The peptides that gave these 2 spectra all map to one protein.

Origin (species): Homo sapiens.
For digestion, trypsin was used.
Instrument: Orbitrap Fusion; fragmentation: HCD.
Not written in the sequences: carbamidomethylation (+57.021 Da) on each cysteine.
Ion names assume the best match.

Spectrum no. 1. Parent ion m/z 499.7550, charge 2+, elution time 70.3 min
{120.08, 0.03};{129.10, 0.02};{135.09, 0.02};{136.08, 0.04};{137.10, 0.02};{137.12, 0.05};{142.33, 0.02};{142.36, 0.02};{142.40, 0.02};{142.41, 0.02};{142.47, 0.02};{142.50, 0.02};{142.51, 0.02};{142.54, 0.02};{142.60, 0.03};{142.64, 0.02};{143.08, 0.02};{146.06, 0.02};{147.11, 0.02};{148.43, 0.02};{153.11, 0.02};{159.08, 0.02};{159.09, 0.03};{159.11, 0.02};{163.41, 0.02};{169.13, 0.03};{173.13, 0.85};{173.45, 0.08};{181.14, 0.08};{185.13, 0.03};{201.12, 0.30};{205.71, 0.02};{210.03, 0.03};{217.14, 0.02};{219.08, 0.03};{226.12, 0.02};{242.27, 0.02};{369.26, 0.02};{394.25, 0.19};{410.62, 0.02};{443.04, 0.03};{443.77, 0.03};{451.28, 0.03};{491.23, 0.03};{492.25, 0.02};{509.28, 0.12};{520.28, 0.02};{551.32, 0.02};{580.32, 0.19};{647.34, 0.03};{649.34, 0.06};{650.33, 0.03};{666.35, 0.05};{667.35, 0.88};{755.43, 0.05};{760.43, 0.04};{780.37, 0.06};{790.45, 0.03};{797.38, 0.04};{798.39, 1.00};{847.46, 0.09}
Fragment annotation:
y1	181.14
y3	394.25
y4	509.28
y5	580.32
y6	667.35
y7	798.39
b2	201.12
y4-NH3	492.25
y6-H2O	649.34
y7-H2O	780.37
a2	173.13
int(SA)	159.08
int(MS)	219.08
Putative IDs: {"SLMSADNVR[+6.0201]": "very strong, 99%"}

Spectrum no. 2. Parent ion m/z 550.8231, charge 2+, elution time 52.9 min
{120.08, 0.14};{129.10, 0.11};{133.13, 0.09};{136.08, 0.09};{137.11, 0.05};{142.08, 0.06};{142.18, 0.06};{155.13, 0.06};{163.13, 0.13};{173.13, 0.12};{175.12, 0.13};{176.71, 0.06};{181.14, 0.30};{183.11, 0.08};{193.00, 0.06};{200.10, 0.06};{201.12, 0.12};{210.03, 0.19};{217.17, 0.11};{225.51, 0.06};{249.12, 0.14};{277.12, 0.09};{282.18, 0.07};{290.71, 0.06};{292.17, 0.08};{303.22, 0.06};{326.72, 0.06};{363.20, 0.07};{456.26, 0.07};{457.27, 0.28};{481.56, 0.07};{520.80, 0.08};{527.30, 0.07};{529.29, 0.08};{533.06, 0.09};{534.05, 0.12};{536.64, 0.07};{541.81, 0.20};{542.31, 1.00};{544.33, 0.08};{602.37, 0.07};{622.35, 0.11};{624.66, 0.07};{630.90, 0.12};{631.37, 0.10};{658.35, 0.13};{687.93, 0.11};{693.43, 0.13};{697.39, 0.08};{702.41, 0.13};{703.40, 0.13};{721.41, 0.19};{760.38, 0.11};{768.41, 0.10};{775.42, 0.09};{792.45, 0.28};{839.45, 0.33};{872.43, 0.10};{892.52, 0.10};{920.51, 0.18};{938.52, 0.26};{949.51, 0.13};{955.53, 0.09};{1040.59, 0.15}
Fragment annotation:
y1	181.14
y6	697.39
y7	768.41
y8	839.45
y9	938.52
b6	622.35
b7	721.41
b8	792.45
b9	920.51
y1-H2O	163.13
y2-NH3	292.17
y3-NH3	363.20
b7-H2O	703.40
b8-NH3	775.42
precursor-H2O^2	541.81
precursor-NH3^2	542.31
int(AQ)	200.10
Putative IDs: {"R[+6.0201]VAAMSVAQR[+6.0201]": "very strong, 99%"}

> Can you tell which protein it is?
ATP-dependent RNA helicase DHX15 (DHX15, O43143).

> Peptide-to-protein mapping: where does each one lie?
RVAAMSVAQR (195-204), SLMSADNVR (653-661).

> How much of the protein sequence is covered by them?
Coverage = 19/795 residues = 2%.